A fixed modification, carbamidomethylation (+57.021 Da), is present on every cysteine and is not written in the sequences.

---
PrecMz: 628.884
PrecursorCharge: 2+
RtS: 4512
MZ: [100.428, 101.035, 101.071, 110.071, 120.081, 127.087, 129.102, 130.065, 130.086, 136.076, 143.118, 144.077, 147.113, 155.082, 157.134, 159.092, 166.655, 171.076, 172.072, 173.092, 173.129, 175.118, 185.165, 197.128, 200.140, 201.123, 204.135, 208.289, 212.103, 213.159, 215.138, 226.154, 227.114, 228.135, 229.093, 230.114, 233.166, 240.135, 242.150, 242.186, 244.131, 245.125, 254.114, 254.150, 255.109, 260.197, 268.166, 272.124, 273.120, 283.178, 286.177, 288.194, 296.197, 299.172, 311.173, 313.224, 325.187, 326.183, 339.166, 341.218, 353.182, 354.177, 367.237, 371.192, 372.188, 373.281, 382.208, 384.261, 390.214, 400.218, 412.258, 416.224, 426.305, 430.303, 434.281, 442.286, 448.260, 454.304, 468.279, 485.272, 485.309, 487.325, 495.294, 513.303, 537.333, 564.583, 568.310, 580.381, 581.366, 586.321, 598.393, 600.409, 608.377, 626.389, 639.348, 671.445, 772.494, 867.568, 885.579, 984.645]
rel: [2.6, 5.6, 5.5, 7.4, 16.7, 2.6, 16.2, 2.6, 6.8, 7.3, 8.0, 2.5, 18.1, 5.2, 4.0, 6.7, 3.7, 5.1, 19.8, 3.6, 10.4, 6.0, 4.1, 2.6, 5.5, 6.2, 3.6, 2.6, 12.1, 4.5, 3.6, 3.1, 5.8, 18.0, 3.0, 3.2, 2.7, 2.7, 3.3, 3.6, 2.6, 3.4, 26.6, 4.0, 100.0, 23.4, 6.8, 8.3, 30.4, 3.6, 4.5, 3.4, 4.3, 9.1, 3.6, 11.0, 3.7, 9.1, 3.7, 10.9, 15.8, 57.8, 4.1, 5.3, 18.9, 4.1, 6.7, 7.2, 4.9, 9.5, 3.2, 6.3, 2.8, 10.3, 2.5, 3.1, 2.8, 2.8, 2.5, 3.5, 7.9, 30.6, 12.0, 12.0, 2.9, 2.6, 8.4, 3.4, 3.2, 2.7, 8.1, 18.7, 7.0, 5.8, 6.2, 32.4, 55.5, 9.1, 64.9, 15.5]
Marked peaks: 255.109 (b3-H2O), 885.579 (y9), 354.177 (b4-H2O), 772.494 (y8), 671.445 (y7), 487.325 (y5), 273.120 (b3), 260.197 (y2), 172.072 (b2), 372.188 (b4), 600.409 (y6), 147.113 (y1), 228.135 (int. LGG), 129.102 (y1-H2O), 984.645 (y10), 341.218 (int. LGGI), 173.129 (int. TV-CO), 430.303 (y4), 867.568 (y9-H2O), 299.172 (int. ALGG), 568.310 (b6-H2O), 268.166 (int. LTA-H2O), 130.086 (y1-NH3), 639.348 (b7-H2O), 201.123 (int. TV), 101.035 (b1), 155.082 (int. AT-H2O), 213.159 (int. VL), 286.177 (int. LTA), 185.165 (int. VL-CO), 373.281 (y3), 215.138 (int. LT), 173.092 (int. AT), 242.186 (y2-H2O), 485.272 (b5), 245.125 (a3), 242.150 (int. ALG), 586.321 (b6), 197.128 (int. LT-H2O), 144.077 (a2)
Top candidate: (carb)-GATVLTALGGILK 0.99
Modifications: carbamylation on the N-terminus; Intensity explained: 65%; Source protein: Myoglobin (MB, P02144); Protein positions: 66-78; Protein's organism: Homo sapiens; Measured neutral mass: 1255.753 Da

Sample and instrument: Biological source: Homo sapiens. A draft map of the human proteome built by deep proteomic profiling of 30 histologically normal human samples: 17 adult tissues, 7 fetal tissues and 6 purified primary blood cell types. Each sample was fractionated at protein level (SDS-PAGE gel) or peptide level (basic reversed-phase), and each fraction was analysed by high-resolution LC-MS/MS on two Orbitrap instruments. Conditions of this sample: clinical group: histologically normal; time: adult; material: heart; extract: SDS-PAGE gel protein fractionation; method: gel fractionation, LTQ Orbitrap Velos; fraction: 23. Fragmentation type: HCD.